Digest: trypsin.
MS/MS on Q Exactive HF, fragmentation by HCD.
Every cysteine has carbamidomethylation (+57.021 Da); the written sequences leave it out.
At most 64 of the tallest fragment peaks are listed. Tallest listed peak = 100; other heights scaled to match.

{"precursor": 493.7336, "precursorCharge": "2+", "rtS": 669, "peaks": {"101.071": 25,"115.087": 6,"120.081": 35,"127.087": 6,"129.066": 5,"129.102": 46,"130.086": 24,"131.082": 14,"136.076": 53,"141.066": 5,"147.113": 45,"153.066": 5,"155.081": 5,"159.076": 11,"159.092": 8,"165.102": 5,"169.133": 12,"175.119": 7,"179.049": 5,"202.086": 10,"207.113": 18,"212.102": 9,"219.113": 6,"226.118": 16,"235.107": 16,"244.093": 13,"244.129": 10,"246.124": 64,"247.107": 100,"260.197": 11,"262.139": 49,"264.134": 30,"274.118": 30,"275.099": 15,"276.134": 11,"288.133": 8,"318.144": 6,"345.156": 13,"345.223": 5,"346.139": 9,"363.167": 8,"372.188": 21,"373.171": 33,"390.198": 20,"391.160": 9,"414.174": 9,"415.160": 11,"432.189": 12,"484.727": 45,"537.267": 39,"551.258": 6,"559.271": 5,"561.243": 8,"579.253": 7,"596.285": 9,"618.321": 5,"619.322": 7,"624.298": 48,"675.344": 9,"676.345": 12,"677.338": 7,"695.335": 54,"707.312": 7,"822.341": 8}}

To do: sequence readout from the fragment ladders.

Neutral mass 985.453 Da (precursor m/z 493.7336, 2+).

y ladder from the C-terminus, baseline water + proton = 19.018:
y1 147.113: +128.095 = K
y2 262.139: +115.026 = D
y3 390.198: +128.059 = Q
y4 537.267: +147.069 = F
y5 624.298: +87.031 = S
y6 695.335: +71.037 = A
From the last y ion to the whole peptide (MH+): 291.12 = maybe Q + Y; order not shown

Combined: <gap 291.12>ASFQDK. These steps give only the mass of each gap.

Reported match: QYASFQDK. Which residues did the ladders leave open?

291.12 Da is QY, whose residues add up to 291.122.
The whole peptide comes to 985.451 Da, against 985.453 measured.

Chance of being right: 99%
Annotation:
y1 147.113
y2 262.139
y3 390.198
y4 537.267
y5 624.298
y6 695.335
b3 363.167
y1-H2O 129.102
y1-NH3 130.086
y2-H2O 244.129
y3-H2O 372.188
y3-NH3 373.171
b2-H2O 274.118
b2-NH3 275.099
b3-H2O 345.156
b3-NH3 346.139
b4-H2O 432.189
b5-H2O 579.253
b6-H2O 707.312
b7-H2O 822.341
a1 101.071
a2 264.134
parent-H2O²⁺ 484.727
int AS-CO 131.082
int AS-H2O 141.066
int AS 159.076
int YA-CO 207.113
int YA 235.107
int QD 244.093
int FQ 276.134
int FQD 391.160
Imm-F 120.081
Imm-Y 136.076